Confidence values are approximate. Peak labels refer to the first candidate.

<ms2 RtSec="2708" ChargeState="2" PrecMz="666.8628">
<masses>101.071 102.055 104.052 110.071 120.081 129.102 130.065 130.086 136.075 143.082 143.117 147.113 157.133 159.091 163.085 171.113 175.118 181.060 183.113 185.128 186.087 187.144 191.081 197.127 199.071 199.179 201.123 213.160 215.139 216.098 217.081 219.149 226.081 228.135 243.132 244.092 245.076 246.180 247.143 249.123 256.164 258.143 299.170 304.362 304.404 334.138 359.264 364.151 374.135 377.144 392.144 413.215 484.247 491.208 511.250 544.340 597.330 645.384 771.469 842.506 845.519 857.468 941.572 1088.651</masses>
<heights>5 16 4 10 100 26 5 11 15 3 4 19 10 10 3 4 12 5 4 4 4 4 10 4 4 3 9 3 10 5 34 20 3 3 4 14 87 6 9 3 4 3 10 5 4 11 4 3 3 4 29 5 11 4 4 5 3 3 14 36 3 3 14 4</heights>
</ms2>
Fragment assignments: 147.113 y(1); 246.180 y(2); 359.264 y(3); 544.340 y(5); 771.469 y(7); 842.506 y(8); 941.572 y(9); 1088.651 y(10); 245.076 b(2); 392.144 b(3); 491.208 b(4); 129.102 y(1)-18; 130.086 y(1)-17; 374.135 b(3)-18; 217.081 a(2); 364.151 a(3); 143.117 internal VA-28; 157.133 internal AI-28; 171.113 internal VA; 185.128 internal AI; 186.087 internal AN; 213.160 internal IV; 219.149 internal FV-28; 228.135 internal NI; 247.143 internal FV; 299.170 internal ANI; 413.215 internal ANIN; 102.055 immonium E; 120.081 immonium F
Shortlist:
* DEFVANINAIVK: 0.99
PTMs: none
Theoretical neutral mass: 1331.7085 Da
Mass error: +1.9 ppm
Share of listed intensity explained: 70%
Cleavages seen: 8 of 11
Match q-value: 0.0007
Order not fixed by the main ion series: D1-E2, N6-I7, N8-A9

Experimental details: Sample origin: Prorocentrum donghaiense. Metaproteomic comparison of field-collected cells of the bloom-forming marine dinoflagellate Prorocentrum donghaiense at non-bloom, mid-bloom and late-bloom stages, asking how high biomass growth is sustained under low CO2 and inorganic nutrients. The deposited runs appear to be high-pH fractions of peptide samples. Recorded for this sample: material: cells (field phytoplankton); setting: coastal sea, dinoflagellate bloom area; extract: tryptic peptides, high-pH reversed-phase fraction. The peptides come from proteins digested with trypsin. Fragmentation: HCD; instrument: Q Exactive HF.